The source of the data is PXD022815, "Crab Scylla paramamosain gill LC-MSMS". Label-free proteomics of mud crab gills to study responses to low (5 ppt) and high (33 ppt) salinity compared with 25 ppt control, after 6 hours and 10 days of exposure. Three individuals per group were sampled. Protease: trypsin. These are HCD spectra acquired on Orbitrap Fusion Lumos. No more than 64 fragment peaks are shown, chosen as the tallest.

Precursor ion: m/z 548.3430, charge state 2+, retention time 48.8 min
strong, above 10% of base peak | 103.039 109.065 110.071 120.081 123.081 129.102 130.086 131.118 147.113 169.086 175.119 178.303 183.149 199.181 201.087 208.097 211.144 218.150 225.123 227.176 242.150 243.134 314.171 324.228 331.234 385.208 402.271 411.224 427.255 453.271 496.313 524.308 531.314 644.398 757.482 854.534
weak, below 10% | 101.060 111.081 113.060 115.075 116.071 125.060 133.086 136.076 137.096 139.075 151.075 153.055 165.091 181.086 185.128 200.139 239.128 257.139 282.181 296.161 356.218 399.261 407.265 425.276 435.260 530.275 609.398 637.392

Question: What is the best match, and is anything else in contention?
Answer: LQPIIEALAK (99%)

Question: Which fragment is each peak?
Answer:
y2+	218.150
y6+	644.398
b2-NH3+	225.123
y4+	402.271
y1-H2O+	129.102
b2+	242.150
y1+	147.113
y5+	531.314
y3+	331.234
y8+	854.534
y1-NH3+	130.086
y7+	757.482
b4-NH3+	435.260
y2-H2O+	200.139

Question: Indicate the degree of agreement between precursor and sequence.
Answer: The calculated m/z equals 548.3422; accordingly, the error equals +1.4 ppm.

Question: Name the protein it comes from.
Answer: Carbonic anhydrase (O3P69_006338, A0AAW0U2T6), residues 351 to 360.

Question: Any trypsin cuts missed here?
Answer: No.